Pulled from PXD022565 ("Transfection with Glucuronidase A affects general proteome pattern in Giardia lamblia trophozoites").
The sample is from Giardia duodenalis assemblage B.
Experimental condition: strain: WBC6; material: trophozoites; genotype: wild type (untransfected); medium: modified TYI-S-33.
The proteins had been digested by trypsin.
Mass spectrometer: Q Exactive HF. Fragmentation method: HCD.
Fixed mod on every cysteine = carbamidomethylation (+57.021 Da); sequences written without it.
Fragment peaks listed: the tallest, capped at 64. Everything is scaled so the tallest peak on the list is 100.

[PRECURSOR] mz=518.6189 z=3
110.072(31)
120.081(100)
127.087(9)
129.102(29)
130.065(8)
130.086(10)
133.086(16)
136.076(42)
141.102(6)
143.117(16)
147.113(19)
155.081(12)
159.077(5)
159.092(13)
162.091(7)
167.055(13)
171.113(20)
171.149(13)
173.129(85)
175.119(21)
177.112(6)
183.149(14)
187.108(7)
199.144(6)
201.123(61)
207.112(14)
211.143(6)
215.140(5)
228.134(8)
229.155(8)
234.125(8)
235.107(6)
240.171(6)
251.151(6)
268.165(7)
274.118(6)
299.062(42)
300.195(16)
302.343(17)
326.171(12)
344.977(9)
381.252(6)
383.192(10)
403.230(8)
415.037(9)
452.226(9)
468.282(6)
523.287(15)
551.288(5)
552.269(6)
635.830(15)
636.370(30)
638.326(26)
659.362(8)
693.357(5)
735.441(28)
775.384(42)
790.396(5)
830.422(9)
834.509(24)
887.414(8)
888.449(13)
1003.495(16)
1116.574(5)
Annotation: 175.119: y1+; 452.226: y3+; 551.288: y4+; 638.326: y5+; 775.384: y6+; 1003.495: y8+; 1116.574: y9+; 635.830: y11++; 171.113: b2+; 143.117: a2+; 228.134: int. GIG; 268.165: int. IGP; 326.171: int. PID; 381.252: int. IGPI; 383.192: int. GPID; 110.072: imm H; 136.076: imm Y
Best hit: IGIGPIDIHSVYNR
Est. probability: 99%
Molecular formula: C70H112N20O20
Error: -0.8 ppm
Matched intensity: 28%
Cleavages seen: 9 of 13
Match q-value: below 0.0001
Neutral mass: 1552.835 Da
Residues the ladder does not order: I1-G2, G4-P5, D7-I8, Y12-N13
Likely also present: SLVVITAGFK (2+), giving 147.113: y1+; 201.123: b2+; 523.287: y5+; 636.370: y6+; 735.441: y7+; 834.509: y8+